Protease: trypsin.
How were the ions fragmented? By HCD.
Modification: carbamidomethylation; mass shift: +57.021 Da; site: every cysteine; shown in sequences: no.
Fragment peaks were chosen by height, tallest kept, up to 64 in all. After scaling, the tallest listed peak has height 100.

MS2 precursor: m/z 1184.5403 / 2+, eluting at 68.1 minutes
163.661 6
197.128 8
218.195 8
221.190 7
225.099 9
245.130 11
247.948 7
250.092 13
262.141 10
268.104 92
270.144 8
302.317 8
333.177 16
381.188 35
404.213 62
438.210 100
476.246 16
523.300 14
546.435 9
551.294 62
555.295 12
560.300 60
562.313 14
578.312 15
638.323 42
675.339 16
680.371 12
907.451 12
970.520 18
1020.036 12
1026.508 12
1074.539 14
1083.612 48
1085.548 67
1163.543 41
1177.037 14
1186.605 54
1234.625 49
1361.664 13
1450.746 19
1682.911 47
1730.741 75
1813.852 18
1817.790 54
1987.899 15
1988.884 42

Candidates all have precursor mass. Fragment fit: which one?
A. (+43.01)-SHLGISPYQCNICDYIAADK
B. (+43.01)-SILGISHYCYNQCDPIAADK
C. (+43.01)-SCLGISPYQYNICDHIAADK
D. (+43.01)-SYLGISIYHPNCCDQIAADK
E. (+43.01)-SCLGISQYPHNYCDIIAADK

A
Tally of matched b and y ions: 13 for A, 3 for B, 3 for C, 3 for D and 3 for E.

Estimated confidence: confident
Marked peaks: 262.141 y2, 333.177 y3, 404.213 y4, 680.371 y6, 1730.741 y14, 1817.790 y15, 1987.899 y17, 268.104 b2, 381.188 b3, 438.210 b4, 551.294 b5, 638.323 b6, 1026.508 b9, 250.092 b2-H2O, 523.300 a5